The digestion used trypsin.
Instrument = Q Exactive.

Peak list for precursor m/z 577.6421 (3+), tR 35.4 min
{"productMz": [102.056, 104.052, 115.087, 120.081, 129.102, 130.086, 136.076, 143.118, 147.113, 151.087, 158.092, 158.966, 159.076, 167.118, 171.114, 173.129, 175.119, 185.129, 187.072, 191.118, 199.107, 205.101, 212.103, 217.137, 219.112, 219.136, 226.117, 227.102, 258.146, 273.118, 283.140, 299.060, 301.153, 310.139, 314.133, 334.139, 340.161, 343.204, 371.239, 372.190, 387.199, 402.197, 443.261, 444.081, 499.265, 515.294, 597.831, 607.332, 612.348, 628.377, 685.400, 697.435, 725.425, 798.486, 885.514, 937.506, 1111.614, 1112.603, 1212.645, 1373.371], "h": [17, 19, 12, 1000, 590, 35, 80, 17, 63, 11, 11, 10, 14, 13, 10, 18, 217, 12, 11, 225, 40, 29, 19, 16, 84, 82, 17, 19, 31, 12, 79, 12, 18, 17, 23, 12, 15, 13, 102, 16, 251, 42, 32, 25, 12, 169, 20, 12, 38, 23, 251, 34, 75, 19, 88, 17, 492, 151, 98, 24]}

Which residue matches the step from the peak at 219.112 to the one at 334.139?
It works out to 115.027, which fits aspartate (D) (residue mass 115.027).

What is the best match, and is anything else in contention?
FADGKTPESLGIKPDR - 99%

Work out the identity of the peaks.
{"immonium E": 102.056, "immonium F": 120.081, "internal LG-CO": 143.118, "y1-NH3": 158.092, "internal AD-CO": 159.076, "internal LG": 171.114, "y1": 175.119, "internal AD": 187.072, "a2": 191.118, "internal TP": 199.107, "b2": 219.112, "internal PE": 227.102, "y4++": 258.146, "y2-NH3": 273.118, "internal DGK": 301.153, "internal PES": 314.133, "b3": 334.139, "y6++": 343.204, "internal ADGK": 372.190, "y3": 387.199, "internal DGKT": 402.197, "y8++": 443.261, "y9-NH3++": 499.265, "y4": 515.294, "y11-H2O++": 597.831, "y5": 628.377, "y6": 685.400, "y7": 798.486, "y8": 885.514, "y10": 1111.614, "y11": 1212.645}

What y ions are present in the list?
y1, y3, y4, y5, y6, y7, y8, y10 and y11.

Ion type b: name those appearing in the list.
b2 and b3.

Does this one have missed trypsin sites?
1, on the C-terminal side of K5.

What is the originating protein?
Arginine--tRNA ligase (argS, A0AAE6IVN8, Treponema phagedenis), residues 186 to 201.